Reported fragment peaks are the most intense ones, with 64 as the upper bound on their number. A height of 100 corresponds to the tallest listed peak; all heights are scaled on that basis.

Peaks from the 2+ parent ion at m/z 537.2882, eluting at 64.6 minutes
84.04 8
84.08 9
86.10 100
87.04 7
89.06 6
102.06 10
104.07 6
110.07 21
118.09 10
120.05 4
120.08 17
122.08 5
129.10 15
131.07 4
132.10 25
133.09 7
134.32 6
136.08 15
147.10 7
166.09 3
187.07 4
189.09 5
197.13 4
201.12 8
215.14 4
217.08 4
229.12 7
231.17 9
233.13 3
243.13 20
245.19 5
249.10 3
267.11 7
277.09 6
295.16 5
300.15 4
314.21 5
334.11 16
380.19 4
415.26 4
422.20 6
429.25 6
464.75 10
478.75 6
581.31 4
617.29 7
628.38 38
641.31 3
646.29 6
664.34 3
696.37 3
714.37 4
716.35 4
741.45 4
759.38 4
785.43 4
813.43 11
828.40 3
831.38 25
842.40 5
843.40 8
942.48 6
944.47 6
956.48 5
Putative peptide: SEHKVFDLV
Match probability: 80%
Also possible: anything else (prob. 20%)
Precursor neutral mass: 1072.562 Da
Peak assignments:
imm E-H2O: 84.04
imm K-NH3: 84.08
imm L/I: 86.10
imm E: 102.06
imm H: 110.07
y1: 118.09
imm F: 120.08
a2: 189.09
b2: 217.08
y2: 231.17
b7++: 422.20
y7++: 429.25
b8++: 478.75
b5: 581.31
b7: 843.40
b8: 956.48

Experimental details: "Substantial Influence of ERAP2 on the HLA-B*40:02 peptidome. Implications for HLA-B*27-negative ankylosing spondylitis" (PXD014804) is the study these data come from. Sample organism: Homo sapiens. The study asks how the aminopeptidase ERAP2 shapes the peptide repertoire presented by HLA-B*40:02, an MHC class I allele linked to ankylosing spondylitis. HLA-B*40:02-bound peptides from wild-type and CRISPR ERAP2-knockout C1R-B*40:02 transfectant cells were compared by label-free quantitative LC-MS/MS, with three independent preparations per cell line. Sample conditions: strain: HMy2.C1R transfected with HLA-B*40:02; material: B lymphoblastoid cells; extract: HLA class I-bound peptides (W6/32 immunoaffinity, acid elution). Which protease was used? None; the peptides were measured undigested. The mass spectrometer used was Q Exactive, with HCD as the fragmentation method.